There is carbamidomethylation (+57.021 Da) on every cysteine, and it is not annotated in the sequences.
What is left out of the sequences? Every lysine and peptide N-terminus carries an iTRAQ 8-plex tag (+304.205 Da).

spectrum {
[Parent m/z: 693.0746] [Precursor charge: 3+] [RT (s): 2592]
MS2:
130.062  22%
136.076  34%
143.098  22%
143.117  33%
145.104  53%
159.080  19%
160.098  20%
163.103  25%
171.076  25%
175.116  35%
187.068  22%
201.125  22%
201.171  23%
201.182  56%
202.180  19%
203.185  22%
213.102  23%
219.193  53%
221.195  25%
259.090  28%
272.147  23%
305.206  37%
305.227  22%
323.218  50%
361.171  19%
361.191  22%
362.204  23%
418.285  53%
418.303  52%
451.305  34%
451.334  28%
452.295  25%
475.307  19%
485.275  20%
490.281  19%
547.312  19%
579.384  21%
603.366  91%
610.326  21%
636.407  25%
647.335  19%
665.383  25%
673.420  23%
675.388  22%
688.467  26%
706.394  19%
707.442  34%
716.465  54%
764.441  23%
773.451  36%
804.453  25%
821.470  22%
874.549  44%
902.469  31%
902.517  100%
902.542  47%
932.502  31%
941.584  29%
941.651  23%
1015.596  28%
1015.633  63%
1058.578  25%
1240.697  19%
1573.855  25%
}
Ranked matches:
1. LGQLGELIQQGGQK (0.99)
Modified residues: only the fixed ones
Molecular formula: C77[13C]14H157N25[15N]2O27
Precursor mass error: -6.4 ppm
Bond coverage: 8 of 13
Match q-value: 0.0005
Protein match: Cathelicidin antimicrobial peptide C-terminal domain-containing protein (CAMP, A0ABI8AQL2)
Organism: Felis catus
Annotated peaks: 418.303 (b1); 579.384 (y2); 603.366 (b3); 636.407 (y3); 688.467 (a4); 716.465 (b4); 804.453 (y5-NH3); 821.470 (y5); 902.517 (b6); 932.502 (y6-NH3); 1015.596 (b7)

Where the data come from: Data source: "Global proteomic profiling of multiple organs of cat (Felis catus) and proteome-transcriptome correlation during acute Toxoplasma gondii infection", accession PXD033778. The sample derives from Felis catus. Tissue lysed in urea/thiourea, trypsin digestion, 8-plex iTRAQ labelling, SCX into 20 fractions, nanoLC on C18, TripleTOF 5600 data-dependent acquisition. Sample conditions: time: 7 days post-infection. The protease here was trypsin. The spectra were recorded on TripleTOF 5600.